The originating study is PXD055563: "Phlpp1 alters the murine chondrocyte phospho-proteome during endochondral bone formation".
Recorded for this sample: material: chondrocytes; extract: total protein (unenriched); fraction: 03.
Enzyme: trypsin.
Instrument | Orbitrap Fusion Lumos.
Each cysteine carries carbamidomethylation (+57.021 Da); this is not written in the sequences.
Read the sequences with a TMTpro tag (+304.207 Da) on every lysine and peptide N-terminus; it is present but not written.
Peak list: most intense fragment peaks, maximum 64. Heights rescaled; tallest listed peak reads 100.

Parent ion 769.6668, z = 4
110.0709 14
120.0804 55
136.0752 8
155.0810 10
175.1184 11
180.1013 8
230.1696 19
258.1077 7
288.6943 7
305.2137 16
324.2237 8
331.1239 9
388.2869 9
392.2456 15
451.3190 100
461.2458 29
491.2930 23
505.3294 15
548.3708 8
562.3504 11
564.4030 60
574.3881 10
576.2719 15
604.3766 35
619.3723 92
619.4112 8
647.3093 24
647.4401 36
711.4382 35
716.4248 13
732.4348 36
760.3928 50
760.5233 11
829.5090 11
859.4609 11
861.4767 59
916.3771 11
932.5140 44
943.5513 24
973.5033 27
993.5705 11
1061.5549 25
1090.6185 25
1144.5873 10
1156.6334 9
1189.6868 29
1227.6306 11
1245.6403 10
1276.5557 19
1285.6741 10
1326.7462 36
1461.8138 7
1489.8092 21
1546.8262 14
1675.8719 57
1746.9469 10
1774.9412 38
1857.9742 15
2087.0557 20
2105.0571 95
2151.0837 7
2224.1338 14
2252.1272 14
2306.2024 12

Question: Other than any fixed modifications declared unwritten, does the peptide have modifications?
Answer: Yes; oxidation on M20.

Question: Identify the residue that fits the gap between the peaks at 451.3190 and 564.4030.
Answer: The observed gap, 113.0840, agrees with the residue mass of leucine or isoleucine (L/I), 113.0841.

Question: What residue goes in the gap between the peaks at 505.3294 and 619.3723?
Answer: That is a gap of 114.0429, so it matches asparagine (N) (residue mass 114.0429).

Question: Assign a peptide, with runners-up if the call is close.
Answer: SINPLGGFVHYGEVTNDFIM[+15.9949]LK
Posterior probability: 99%

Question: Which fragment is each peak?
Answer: 110.0709 [imm(H)]; 120.0804 [imm(F)]; 136.0752 [imm(Y)]; 305.2137 [whole tag]; 331.1239 [internal-TND]; 392.2456 [b1]; 451.3190 [y1]; 505.3294 [b2]; 564.4030 [y2]; 619.3723 [b3]; 647.4401 [y3-64]; 711.4382 [y3]; 716.4248 [b4]; 760.5233 [y4-64]; 829.5090 [b5]; 943.5513 [b7]; 1090.6185 [b8]; 1189.6868 [b9]; 1326.7462 [b10]; 1461.8138 [a11]; 1489.8092 [b11]; 1546.8262 [b12]; 1675.8719 [b13]; 1746.9469 [a14]; 1774.9412 [b14]; 1857.9742 [b15-18]; 2087.0557 [b17-18]; 2105.0571 [b17]; 2224.1338 [a18]; 2252.1272 [b18]

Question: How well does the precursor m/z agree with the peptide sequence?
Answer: Calc. m/z 769.6672, error -0.5 ppm.

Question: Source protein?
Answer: Large ribosomal subunit protein uL3 (Rpl3, P27659), residues 313 to 334; the same sequence is also encoded elsewhere (other genes: 1).

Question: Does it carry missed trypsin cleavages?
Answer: The peptide contains none.

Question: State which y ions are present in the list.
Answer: y1, y2 and y3.